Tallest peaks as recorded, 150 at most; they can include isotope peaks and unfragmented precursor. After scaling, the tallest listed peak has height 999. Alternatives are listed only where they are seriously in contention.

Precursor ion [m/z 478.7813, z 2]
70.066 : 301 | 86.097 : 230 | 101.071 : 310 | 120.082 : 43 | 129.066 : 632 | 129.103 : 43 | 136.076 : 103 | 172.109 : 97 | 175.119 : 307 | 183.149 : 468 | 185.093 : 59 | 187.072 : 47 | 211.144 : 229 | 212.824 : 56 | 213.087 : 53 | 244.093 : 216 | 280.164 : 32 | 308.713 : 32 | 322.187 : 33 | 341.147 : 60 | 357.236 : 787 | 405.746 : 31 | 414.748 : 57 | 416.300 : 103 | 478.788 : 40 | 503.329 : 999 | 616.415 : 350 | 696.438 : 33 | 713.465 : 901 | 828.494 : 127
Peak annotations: y1 +R (175.119), y3 +LK (416.300), y4 +S (503.329), y5 +I (616.415), y5^2 (308.713), y6 +P (713.465), y6^2 (357.236), y7 +D (828.494), y7^2 (414.748), b2 +GA (129.066), b3 +D (244.093), b4 +P (341.147), y6-NH3 (696.438), y7-H2O^2 (405.746), a2 (101.071), internal PI-CO (183.149), internal DP-CO (185.093), internal AD (187.072), internal PI (211.144), internal DP (213.087), Imm-P (70.066), Imm-L/I (86.097)
Proposed sequence: GADPISLKR
Conf.: 99%
PTMs: none; Formula: C41H73N13O13; Mass error: +3.1 ppm; Cleavages seen: 6 of 8; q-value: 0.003; Neutral mass: 955.548 Da; Specificity: one end was not made by the enzyme; Residues the ladder does not order: G1-A2, L7-K8

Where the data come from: Taxonomy: Microbacterium sp. Conditions of this sample: strain: Viu2A. Proteolytic enzyme: trypsin. Data were collected on Q Exactive HF.